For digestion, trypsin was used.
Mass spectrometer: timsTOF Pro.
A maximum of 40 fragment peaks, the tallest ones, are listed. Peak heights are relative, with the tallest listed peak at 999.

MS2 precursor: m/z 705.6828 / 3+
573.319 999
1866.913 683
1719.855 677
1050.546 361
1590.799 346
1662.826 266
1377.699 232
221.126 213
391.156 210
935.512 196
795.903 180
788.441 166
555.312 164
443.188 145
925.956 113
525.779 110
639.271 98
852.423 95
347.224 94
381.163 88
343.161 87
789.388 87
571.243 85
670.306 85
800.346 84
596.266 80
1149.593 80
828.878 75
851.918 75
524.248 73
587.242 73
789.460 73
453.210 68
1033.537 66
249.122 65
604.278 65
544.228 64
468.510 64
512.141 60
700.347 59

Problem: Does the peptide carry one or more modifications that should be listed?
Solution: No, none to report.

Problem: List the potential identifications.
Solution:
1) TFFGADVNNVDFSKPELSK (high)

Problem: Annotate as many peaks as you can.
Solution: {"y3": 347.22, "y5": 573.32, "y7": 788.44, "y8": 935.51, "y9": 1050.55, "y9²⁺": 525.78, "y10": 1149.59, "y12": 1377.70, "y15": 1662.83, "y16": 1719.86, "y17": 1866.91, "b2": 249.12, "b4": 453.21, "b5": 524.25, "b6": 639.27, "y5-H2O": 555.31, "y9-NH3": 1033.54, "y16-NH3²⁺": 851.92, "a2": 221.13, "internal GADV": 343.16, "internal FGAD": 391.16, "internal DVNN": 443.19, "y16-NH3²⁺ iso1": 852.42}

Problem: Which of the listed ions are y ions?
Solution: y3, y5, y7, y8, y9, y10, y12, y15, y16 and y17.

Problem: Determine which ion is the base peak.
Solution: It is y5 at m/z 573.319: the last 5 residues (PELSK), charge 1+.

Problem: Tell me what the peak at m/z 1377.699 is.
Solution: The ion observed at m/z 1377.699 is y12. It represents the last 12 residues (NNVDFSKPELSK), charge 1+.

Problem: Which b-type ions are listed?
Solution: b2, b4, b5 and b6.